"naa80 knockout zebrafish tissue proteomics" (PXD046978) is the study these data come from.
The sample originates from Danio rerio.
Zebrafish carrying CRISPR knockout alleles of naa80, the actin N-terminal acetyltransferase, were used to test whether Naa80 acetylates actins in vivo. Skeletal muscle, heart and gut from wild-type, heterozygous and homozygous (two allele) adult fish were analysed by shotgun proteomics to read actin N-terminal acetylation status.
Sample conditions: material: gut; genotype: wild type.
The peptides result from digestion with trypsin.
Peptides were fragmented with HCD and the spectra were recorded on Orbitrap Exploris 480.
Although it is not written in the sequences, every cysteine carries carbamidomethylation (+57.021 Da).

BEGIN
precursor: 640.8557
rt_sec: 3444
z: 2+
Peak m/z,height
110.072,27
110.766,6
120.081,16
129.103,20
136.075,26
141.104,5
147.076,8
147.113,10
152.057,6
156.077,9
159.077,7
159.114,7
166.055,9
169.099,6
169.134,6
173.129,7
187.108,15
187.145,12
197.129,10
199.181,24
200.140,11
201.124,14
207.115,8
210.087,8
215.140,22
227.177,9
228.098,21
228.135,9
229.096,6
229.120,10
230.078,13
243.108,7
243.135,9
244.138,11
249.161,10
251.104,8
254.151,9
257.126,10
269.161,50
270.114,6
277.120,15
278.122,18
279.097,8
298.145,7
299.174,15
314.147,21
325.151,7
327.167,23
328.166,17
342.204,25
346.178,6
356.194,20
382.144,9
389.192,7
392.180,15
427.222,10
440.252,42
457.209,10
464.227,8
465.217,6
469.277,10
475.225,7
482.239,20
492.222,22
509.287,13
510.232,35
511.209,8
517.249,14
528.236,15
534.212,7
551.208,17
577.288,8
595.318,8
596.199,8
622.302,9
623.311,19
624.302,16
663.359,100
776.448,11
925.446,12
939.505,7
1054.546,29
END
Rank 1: LLDYLPGPHQK
P(correct): 99%
Mods: none; Chemical formula: C60H93N15O16; Error: +3.4 ppm; Backbone bonds with an ion: 6 of 10; Source protein: Cytochrome P450 (cyp2ad2, Q98T96); Protein positions: 226-236; Species: Danio rerio; Residues whose order the peaks leave open: P6-G7, P8-Q10
Fragment annotation: 663.359 (y6) | 1054.546 (y9) | 110.072 (Imm-H) | 136.075 (Imm-Y) | 342.204 (b3) | 199.181 (a2) | 129.103 (y1-H2O) | 392.180 (internal LDY) | 509.287 (y4) | 776.448 (y7) | 147.113 (y1) | 227.177 (b2) | 939.505 (y8) | 389.192 (internal PGPH)